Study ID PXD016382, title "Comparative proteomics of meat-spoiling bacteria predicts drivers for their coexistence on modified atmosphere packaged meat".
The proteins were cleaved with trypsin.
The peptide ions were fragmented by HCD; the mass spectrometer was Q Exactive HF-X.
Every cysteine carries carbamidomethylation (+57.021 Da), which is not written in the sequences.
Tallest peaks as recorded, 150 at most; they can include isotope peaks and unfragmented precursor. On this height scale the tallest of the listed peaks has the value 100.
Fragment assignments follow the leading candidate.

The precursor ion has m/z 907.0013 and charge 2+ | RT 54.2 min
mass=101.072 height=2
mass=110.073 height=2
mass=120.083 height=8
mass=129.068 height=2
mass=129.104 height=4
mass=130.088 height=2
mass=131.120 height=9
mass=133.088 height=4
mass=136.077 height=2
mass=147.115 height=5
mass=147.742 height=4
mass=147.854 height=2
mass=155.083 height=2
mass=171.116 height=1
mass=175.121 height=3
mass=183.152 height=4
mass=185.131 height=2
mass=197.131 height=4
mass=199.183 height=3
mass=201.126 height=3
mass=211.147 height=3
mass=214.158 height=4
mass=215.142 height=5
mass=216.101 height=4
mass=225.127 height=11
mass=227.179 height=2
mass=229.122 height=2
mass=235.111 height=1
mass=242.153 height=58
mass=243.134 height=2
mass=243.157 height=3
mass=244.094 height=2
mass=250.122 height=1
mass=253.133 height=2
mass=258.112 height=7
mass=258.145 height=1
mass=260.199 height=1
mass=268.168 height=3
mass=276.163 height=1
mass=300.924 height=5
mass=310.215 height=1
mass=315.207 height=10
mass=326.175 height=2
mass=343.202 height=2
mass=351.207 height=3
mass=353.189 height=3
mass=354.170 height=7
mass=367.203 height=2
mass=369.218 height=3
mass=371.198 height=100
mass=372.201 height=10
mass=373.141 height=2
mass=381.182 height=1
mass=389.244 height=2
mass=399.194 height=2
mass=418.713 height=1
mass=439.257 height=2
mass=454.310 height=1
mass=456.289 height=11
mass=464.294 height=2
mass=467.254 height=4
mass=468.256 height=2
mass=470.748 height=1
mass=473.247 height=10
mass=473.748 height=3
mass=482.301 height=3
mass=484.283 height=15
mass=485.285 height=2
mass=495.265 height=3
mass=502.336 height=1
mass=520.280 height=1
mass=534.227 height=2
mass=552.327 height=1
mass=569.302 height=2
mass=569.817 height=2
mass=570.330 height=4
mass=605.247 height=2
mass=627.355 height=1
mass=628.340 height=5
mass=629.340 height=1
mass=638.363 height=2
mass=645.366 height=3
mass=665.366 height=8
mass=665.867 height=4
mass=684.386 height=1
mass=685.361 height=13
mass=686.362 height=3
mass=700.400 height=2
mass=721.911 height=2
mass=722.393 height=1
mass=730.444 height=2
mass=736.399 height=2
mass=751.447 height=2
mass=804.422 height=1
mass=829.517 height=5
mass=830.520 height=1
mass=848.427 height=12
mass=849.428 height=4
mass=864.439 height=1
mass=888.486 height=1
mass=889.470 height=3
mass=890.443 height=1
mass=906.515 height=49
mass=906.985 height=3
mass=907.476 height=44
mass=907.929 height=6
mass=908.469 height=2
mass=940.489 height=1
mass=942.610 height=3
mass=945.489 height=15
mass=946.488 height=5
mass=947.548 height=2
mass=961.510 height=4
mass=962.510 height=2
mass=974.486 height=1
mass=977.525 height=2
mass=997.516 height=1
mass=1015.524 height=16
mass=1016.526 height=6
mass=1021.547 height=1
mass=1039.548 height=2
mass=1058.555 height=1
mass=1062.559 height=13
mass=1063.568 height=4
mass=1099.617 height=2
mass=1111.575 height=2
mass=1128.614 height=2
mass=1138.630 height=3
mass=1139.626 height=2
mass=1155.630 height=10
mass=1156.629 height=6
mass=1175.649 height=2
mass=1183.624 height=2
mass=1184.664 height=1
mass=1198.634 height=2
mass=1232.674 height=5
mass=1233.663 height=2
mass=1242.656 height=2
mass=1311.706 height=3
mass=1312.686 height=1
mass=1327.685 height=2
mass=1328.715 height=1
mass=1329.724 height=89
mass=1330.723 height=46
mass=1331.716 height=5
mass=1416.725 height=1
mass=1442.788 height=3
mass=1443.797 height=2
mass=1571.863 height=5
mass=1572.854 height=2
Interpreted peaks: 101.072 = immonium Q; 129.104 = y(1)-H2O; 130.088 = y(1)-NH3; 136.077 = immonium Y; 147.115 = y(1); 155.083 = internal-PG; 171.116 = internal-GI; 183.152 = internal-IP-CO; 197.131 = internal-IT-H2O; 201.126 = y(2)-NH3; 211.147 = internal-IP; 214.158 = a(2); 215.142 = internal-IT; 225.127 = b(2)-NH3; 242.153 = b(2); 243.157 = b(2) isotope; 258.112 = internal-QE; 268.168 = internal-IPG; 315.207 = y(3); 343.202 = a(3); 353.189 = b(3)-H2O; 354.170 = b(3)-NH3; 369.218 = internal-PGIT; 371.198 = b(3); 372.201 = b(3) isotope; 456.289 = a(4); 467.254 = b(4)-NH3; 468.256 = b(4)-NH3 isotope; 482.301 = internal-PGITI; 484.283 = b(4); 485.285 = b(4) isotope; 628.340 = y(6); 629.340 = y(6) isotope; 638.363 = b(6); 645.366 = internal-PGITIY; 665.366 = y(13)++; 665.867 = y(13)++ isotope; 685.361 = y(7); 686.362 = y(7) isotope; 721.911 = y(14)++; 751.447 = b(7); 848.427 = y(8); 849.428 = y(8) isotope; 961.510 = y(9); 962.510 = y(9) isotope; 1062.559 = y(10); 1063.568 = y(10) isotope; 1175.649 = y(11); 1232.674 = y(12); 1311.706 = y(13)-H2O; 1312.686 = y(13)-NH3; 1329.724 = y(13); 1330.723 = y(13) isotope; 1331.716 = y(13) 2nd isotope; 1571.863 = y(15); 1572.854 = y(15) isotope
ID: LQEIPGITIYGPTDPAK
Match probability: 0.99
Not ruled out: none found
Modifications: none
Precursor mass error: +11.6 ppm
Cleavages seen: 12 of 16
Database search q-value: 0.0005
Order taken from the database: L1-Q2, P12-D14, P15-A16